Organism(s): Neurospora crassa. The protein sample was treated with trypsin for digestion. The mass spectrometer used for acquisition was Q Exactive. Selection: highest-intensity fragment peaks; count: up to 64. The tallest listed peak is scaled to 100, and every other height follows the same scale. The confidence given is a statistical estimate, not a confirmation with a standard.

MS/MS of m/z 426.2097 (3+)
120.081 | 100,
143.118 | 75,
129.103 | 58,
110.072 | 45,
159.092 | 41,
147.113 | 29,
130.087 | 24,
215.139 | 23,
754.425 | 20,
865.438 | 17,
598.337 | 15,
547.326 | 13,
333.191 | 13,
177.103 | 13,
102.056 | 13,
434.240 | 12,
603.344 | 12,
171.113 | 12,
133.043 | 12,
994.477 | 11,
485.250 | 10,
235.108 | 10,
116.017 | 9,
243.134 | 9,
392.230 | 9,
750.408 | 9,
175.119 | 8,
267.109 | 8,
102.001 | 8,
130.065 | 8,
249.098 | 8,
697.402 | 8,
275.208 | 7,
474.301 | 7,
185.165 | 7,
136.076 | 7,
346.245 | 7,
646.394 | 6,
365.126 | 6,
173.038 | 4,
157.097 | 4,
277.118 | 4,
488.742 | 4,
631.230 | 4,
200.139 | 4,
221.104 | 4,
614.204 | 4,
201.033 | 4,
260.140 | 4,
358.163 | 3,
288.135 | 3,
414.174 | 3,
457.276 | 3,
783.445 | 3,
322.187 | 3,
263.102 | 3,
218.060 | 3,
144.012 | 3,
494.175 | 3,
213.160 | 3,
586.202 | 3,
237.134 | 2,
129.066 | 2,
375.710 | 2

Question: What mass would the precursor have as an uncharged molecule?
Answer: Take the m/z, subtract 1.00728, multiply what remains by 3, and you get 1275.607 Da.

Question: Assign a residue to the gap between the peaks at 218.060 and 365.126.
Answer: The interval measures 147.066 and matches phenylalanine (F), residue mass 147.068.

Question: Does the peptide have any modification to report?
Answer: Yep: carbamidomethylation on C1.

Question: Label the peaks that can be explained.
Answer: 102.056 immonium E; 110.072 immonium H; 120.081 immonium F; 129.103 y1-H2O; 130.087 y1-NH3; 133.043 a1; 147.113 y1; 159.092 immonium W; 185.165 int(VL-CO); 213.160 int(VL); 215.139 int(LT); 218.060 b2; 237.134 int(HV); 249.098 int(EH-H2O); 260.140 int(TW-CO); 267.109 int(EH); 277.118 int(FE); 288.135 int(TW); 333.191 y2; 365.126 b3; 392.230 y6^2; 434.240 y3; 494.175 b4; 547.326 y4; 631.230 b5; 646.394 y5; 783.445 y6

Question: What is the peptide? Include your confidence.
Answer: C(cam)GFEHVLTWK [99%]

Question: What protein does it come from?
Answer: N-acetyltransferase domain-containing protein (NCU08390, Q7SD61), residues 201 to 210.